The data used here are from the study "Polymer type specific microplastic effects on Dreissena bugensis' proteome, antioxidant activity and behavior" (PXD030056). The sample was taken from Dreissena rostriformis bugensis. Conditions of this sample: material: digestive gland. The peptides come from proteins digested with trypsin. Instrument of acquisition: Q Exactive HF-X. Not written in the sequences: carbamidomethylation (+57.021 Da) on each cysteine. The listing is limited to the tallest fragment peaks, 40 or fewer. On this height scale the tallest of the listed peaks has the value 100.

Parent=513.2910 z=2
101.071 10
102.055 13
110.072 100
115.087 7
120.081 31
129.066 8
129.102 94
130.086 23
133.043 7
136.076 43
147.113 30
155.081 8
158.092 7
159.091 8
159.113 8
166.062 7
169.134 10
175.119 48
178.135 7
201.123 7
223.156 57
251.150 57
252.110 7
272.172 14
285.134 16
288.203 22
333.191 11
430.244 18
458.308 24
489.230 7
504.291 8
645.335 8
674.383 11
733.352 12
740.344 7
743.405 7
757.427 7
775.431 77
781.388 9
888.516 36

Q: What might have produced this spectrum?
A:
1. HLTTDAVIR [0.99]

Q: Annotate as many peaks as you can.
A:
  175.119 y1
  288.203 y2
  458.308 y4
  674.383 y6
  775.431 y7
  888.516 y8
  251.150 b2
  158.092 y1-NH3
  757.427 y7-H2O
  223.156 a2
  110.072 imm(H)

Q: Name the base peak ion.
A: The peak at m/z 110.072 is the ion imm(H), which here means the immonium ion of histidine.

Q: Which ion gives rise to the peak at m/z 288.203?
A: The peak at m/z 288.203 is the ion y2, which here means the last 2 residues (IR), charge 1+.

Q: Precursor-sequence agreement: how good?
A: The mass error is +0.9 ppm, as the calculated m/z is 513.2905.